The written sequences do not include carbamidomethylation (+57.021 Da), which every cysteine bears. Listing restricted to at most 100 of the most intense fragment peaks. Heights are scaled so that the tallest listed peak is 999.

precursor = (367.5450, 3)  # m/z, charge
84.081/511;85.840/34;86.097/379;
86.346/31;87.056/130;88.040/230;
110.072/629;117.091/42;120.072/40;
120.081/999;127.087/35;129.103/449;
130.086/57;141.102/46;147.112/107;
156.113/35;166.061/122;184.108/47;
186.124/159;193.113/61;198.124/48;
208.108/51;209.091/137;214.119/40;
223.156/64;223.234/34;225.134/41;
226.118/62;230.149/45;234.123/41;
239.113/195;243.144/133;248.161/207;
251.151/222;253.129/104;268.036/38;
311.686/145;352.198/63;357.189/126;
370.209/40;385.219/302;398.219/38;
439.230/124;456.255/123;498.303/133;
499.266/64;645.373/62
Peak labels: y1 +K at 147.112 | y2 +T at 248.161 | y3 +H at 385.219 | y3(2+) at 193.113 | y4 +I at 498.303 | y5 +F at 645.373 | b2 +NK at 243.144 | b3 +N at 357.189 | b4 +V at 456.255 | y1-H2O at 129.103 | y1-NH3 at 130.086 | y2-H2O at 230.149 | y3-H2O(2+) at 184.108 | b2-H2O at 225.134 | b2-NH3 at 226.118 | b4-NH3 at 439.230 | a1 at 87.056 | int(NV-CO) at 186.124 | int(NV) at 214.119 | int(IH-CO) at 223.156 | int(HT) at 239.113 | int(IH) at 251.151 | int(IHT) at 352.198 | int(FIH) at 398.219 | int(FIHT) at 499.266 | imm(K-NH3) at 84.081 | imm(L/I) at 86.097 | imm(H) at 110.072 | imm(F) at 120.081
First choice: NKNVFIHTK 0.99
PTMs: none | Intensity explained: 82% | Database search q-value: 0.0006 | Protein: C3/C5 convertase (DPMN_149288, A0A9D4FB33) | Protein positions: 563-571 | Protein's organism: Dreissena polymorpha | Neutral mass: 1099.613 Da | Stretches of unproven order: N1-K2

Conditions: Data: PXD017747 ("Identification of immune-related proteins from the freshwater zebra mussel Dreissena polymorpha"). Organism of origin: Dreissena polymorpha. The study looks for immune proteins of the zebra mussel Dreissena polymorpha by exposing pooled hemolymph ex vivo for 4 h to the protozoan Cryptosporidium parvum or to RNA poly I:C (a virus mimic), against unexposed controls. Hemocytes and plasma were analysed separately by label-free shotgun proteomics, with five replicates per condition and compartment. For digestion, trypsin was used. Acquisition instrument: Q Exactive HF.